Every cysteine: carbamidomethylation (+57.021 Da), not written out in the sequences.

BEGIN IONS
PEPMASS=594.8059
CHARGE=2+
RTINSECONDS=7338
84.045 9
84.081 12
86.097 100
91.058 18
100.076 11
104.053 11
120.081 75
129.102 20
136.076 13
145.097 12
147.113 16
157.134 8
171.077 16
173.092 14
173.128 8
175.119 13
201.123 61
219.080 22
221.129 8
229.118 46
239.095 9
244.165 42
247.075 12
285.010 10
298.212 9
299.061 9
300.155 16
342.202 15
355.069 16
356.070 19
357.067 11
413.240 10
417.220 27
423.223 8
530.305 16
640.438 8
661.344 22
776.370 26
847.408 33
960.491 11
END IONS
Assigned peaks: 86.097: immonium L/I, 201.123: a2, 229.118: b2, 847.408: y8, 417.220: y4, 776.370: y7, 661.344: y6, 219.080: int DM-CO, 300.155: int LAD, 530.305: y5, 342.202: b3, 175.119: y1, 247.075: int DM, 104.053: immonium M, 960.491: y9, 413.240: b4, 298.212: int LLA, 84.045: immonium Q-NH3
Leading candidate: DLLADMIGGQR (prob. 99%)
Bond coverage: 7 of 10
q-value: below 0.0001
Order not fixed by the main ion series: D1-L2, G8-Q10

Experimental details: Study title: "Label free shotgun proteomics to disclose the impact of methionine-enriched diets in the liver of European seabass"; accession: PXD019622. Material from Dicentrarchus labrax was analysed. Conditions of this sample: material: liver; time: 85 days of feeding. Digestion of the proteins employed trypsin. Mass spectrometer used: Q Exactive.